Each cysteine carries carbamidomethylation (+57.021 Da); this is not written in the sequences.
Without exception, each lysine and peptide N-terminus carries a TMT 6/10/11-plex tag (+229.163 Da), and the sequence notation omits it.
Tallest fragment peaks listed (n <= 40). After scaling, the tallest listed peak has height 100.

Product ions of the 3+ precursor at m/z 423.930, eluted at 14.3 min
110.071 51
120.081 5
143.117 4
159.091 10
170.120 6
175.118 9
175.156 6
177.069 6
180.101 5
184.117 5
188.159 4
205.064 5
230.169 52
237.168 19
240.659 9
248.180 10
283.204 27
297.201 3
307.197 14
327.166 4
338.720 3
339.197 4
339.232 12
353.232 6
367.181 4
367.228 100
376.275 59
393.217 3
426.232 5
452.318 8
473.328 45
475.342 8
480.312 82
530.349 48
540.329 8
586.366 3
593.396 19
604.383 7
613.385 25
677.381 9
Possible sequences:
1. HLIM(+15.99)GPK (confidence 0.99)
Modifications: oxidation on M4
Calculated mass: 1268.7681 Da
Cleavages seen: 6 of 6
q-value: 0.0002
Order not shown by the fragments: none
Peak annotations: Imm-H 110.07, int(M(+15.99)G-28) 177.07, b1(2+) 184.12, int(M(+15.99)G) 205.06, whole tag 230.17, y2(2+) 237.17, b2(2+) 240.66, b3(2+) 297.20, y4-64(2+) 307.20, y4(2+) 339.20, a1 339.23, b1 367.23, y1 376.28, a2 452.32, y2 473.33, b2 480.31, y3 530.35, b3 593.40, y4-64 613.39, y4 677.38

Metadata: Origin (species): Gallus gallus. Sample details: strain: specific-pathogen-free chicken; material: bursa of Fabricius; fraction: 5. The digesting enzyme was trypsin. Acquired on Q Exactive Plus with HCD.